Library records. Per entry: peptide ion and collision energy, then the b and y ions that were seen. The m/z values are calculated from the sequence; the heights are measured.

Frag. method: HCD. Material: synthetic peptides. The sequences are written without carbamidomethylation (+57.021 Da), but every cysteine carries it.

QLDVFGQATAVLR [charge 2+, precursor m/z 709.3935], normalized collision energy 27
242.150	18 "b2"
288.203	9 "y2"
357.177	22 "b3"
387.271	5 "y3"
456.245	15 "b4"
458.309	7 "y4"
481.775	5 "y9^2+"
531.309	2 "y10^2+"
559.356	14 "y5"
603.314	5 "b5"
630.393	27 "y6"
660.335	2 "b6"
758.452	15 "y7"
788.394	2 "b7"
815.473	93 "y8"
962.542	100 "y9"
1061.610	20 "y10"
1176.637	54 "y11"
1289.721	3 "y12"

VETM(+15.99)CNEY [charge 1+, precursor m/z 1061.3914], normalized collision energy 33
229.118	60 "b2"
311.124	8 "y2"
330.166	100 "b3"
425.167	11 "y3"
477.201	55 "b4"
585.197	63 "y4"
637.232	27 "b5"
732.233	16 "y5"
751.275	40 "b6"
833.280	18 "y6"
880.318	35 "b7"

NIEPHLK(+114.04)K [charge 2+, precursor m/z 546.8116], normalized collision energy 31
147.113	5 "y1"
228.134	53 "b2"
320.200	9 "y4^2+"
357.177	18 "b3"
368.727	13 "y5^2+"
389.251	12 "y2"
433.248	6 "y6^2+"
502.335	17 "y3"
639.394	17 "y4"
736.446	100 "y5"
865.489	41 "y6"

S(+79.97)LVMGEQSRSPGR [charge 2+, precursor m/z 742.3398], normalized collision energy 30
175.119	8 "y1"
329.193	14 "y3"
380.158	6 "b3"
394.212	20 "y7^2+"
416.225	14 "y4"
458.733	6 "y8^2+"
487.244	18 "y9^2+"
552.764	36 "y10^2+"
602.299	32 "y11^2+"
658.841	100 "y12^2+"

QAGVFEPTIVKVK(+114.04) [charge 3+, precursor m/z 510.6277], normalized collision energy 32
200.103	11 "b2"
257.124	8 "b3"
261.156	27 "y1"
350.739	2 "y5^2+"
356.193	19 "b4"
360.224	40 "y2"
449.790	52 "y7^2+"
488.319	60 "y3"
503.261	16 "b5"
587.388	100 "y4"
632.304	30 "b6"
700.472	57 "y5"
801.519	37 "y6"
830.404	6 "b8"
898.572	35 "y7"

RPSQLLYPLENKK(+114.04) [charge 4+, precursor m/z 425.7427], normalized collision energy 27
235.130	3 "b4^2+"
254.161	14 "b2"
261.156	5 "y1"
281.496	2 "y6^3+"
291.672	5 "b5^2+"
341.193	4 "b3"
348.214	4 "b6^2+"
373.214	2 "y5^2+"
389.251	5 "y2"
421.740	100 "y6^2+"
429.745	3 "b7^2+"
469.252	60 "b4"
503.272	38 "y7^2+"
582.336	71 "b5"
632.336	25 "y4"
695.420	37 "b6"
745.420	31 "y5"
842.473	22 "y6"
858.483	3 "b7"
1005.536	1 "y7"

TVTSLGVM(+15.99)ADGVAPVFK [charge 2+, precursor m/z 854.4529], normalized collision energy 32
147.113	7 "y1"
201.123	46 "b2"
294.181	32 "y2"
302.171	16 "b3"
389.203	8 "b4"
393.250	4 "y3"
490.302	100 "y4"
502.287	4 "b5"
525.768	4 "y10^2+"
559.309	6 "b6"
561.340	46 "y5"
575.302	3 "y11^2+"
658.377	3 "b7"
660.355	5 "y13^2+"
717.429	31 "y7"
832.456	22 "y8"
903.493	30 "y9"
1050.529	39 "y10"
1149.597	12 "y11"
1206.619	52 "y12"
1319.703	8 "y13"
1406.735	6 "y14"
1507.782	6 "y15"